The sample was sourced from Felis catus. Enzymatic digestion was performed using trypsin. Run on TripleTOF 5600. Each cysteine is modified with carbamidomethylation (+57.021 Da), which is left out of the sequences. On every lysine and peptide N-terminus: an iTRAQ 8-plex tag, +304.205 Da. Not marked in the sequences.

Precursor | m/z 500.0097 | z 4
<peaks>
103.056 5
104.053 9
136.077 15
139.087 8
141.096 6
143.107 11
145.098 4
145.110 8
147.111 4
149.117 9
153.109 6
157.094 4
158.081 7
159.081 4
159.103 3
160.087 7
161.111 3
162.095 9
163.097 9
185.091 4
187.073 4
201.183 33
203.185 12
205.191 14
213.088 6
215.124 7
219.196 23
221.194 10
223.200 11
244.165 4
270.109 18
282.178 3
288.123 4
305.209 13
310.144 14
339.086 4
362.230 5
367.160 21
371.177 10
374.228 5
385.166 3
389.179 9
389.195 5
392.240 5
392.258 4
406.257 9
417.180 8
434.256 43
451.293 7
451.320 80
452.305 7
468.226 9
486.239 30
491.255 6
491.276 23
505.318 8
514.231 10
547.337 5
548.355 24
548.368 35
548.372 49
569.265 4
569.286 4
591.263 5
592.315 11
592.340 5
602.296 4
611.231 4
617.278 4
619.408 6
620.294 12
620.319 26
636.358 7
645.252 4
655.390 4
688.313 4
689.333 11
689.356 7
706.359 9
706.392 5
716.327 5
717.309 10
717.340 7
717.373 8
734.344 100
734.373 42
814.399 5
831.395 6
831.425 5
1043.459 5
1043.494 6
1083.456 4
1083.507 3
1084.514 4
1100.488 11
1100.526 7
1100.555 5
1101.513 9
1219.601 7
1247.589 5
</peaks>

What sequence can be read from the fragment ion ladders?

The precursor m/z of 500.0097 at charge 4+ translates to a neutral mass of 1996.010 Da.

The y series is read from the C-terminus and starts from water plus a proton (19.018):
y1 451.320: +432.302 = K(+304.21)
y2 548.372: +97.052 = P
y3 619.408: +71.036 = A
Beyond the last y ion, up to the whole peptide (MH+): 1377.61 = a gap (residues unknown)

Series: b; read from: N-terminus; start: a proton (1.007):
b1 434.256: +433.249 = E with the terminal +304.21
b2 491.276: +57.020 = G
b3 620.319: +129.043 = E
b4 734.373: +114.054 = N
b5 831.425: +97.052 = P
b7 1043.494: +212.069 = possibly D + P
b8 1100.526: +57.032 = G
b9 1247.589: +147.063 = F

Joining the ladders at b 1247.589 and y 619.408: 131.03 = M

From these steps alone: EGENP{212.069}GFMAPK.

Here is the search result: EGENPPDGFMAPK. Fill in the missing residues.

212.069: PD, 212.080 by calculation
The peptide's calculated mass is 1996.019 Da.

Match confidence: 0.99
Annotation:
* 104.05 = immonium M
* 270.11 = int(PDG)
* 367.16 = int(PPDG)
* 406.26 = a(1)
* 417.18 = int(PDGF)
* 434.26 = b(1)
* 451.32 = y(1)
* 491.28 = b(2)
* 514.23 = int(PPDGF)
* 548.37 = y(2)
* 592.32 = a(3)
* 619.41 = y(3)
* 620.32 = b(3)
* 689.36 = y(10)++
* 717.34 = b(4)-NH3
* 734.37 = b(4)
* 814.40 = b(5)-NH3
* 831.43 = b(5)
* 1043.49 = b(7)
* 1083.51 = b(8)-NH3
* 1084.51 = b(8)-NH3 M+1
* 1100.53 = b(8)
* 1247.59 = b(9)